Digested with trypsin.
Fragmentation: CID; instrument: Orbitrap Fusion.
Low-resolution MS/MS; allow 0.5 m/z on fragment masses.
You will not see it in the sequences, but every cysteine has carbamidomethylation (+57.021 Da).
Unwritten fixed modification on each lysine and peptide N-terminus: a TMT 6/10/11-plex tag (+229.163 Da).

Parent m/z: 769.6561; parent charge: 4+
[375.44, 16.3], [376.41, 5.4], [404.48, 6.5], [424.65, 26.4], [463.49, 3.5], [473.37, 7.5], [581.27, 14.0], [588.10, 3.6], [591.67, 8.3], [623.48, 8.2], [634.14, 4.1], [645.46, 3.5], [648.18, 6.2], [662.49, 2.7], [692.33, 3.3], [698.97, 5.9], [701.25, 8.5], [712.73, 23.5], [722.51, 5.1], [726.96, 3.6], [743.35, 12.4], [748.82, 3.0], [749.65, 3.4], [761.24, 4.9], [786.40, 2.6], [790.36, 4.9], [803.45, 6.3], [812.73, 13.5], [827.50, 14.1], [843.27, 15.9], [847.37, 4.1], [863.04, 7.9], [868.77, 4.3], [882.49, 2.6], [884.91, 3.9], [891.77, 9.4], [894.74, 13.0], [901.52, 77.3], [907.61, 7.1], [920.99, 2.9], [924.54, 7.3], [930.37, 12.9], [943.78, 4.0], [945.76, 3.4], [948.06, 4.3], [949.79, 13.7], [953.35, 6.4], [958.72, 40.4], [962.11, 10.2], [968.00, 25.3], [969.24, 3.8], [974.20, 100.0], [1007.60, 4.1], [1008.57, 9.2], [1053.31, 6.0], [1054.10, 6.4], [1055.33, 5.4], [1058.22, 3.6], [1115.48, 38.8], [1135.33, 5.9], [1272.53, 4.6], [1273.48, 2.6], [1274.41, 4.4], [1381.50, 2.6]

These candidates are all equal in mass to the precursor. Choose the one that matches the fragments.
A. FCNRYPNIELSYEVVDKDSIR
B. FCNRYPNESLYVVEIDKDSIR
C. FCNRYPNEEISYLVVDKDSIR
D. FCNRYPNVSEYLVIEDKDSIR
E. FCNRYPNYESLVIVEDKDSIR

FCNRYPNIELSYEVVDKDSIR, candidate A.

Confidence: 99%
Marked peaks: 375.44 is y3 | 376.41 is y3 iso1 | 424.65 is y5^2 | 581.27 is y8^2 | 591.67 is b7^2 | 623.48 is a3 | 645.46 is y9^2 | 712.73 is b9^2 | 726.96 is y10^2 | 790.36 is b4-17 | 812.73 is b11^2 | 891.77 is y13^2 | 901.52 is b18^3 | 930.37 is b19^3 | 948.06 is y14^2 | 958.72 is b13^2 | 968.00 is b20^3 | 1115.48 is b16^2 | 1135.33 is y17^2